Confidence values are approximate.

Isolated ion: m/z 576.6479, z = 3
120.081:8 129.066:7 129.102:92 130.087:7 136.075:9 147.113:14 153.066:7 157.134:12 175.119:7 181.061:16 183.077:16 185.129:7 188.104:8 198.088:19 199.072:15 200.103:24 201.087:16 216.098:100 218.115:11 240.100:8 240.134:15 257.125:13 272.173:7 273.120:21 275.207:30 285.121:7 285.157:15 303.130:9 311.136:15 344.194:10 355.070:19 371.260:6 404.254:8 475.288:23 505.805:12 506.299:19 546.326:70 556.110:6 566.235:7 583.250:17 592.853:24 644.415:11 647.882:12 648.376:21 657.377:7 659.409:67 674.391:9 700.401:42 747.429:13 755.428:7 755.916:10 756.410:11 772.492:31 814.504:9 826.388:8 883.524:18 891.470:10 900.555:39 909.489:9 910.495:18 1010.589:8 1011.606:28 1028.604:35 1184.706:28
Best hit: [+42.0106]-ASQSQGVQQLLAAEKK, 99%
PTMs: acetylation on the N-terminus
Chemical formula: C73H126N22O26
Mass error: +0.3 ppm
Share of listed intensity explained: 75%
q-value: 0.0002
Observed mass: 1726.922 Da
Order taken from the database: A1-S2, S4-Q5, G6-V7
Labelled peaks: y1-H2O (129.102); y1-NH3 (130.087); y1 (147.113); LA-CO internal (157.134); b2-H2O (183.077); LA internal (185.129); SQ-CO internal (188.104); SQ-H2O internal (198.088); b2 (201.087); SQ internal (216.098); QQ internal (257.125); SQG internal (273.120); y2 (275.207); SQS-H2O internal (285.121); QGV internal (285.157); SQS internal (303.130); b3-H2O (311.136); y3 (404.254); y4 (475.288); y9-H2O++ (505.805); y9-NH3++ (506.299); y5 (546.326); b6-H2O (583.250); y11++ (592.853); y12-H2O++ (647.882); y12-NH3++ (648.376); y6 (659.409); y13++ (700.401); y14-H2O++ (755.428); y14-NH3++ (755.916); y14-NH3++ 13C (756.410); y7 (772.492); y8-NH3 (883.524); y8 (900.555); y9-H2O (1010.589); y9 (1028.604); y11 (1184.706)

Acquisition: Proteolytic enzyme: trypsin. Acquisition was done on Q Exactive HF.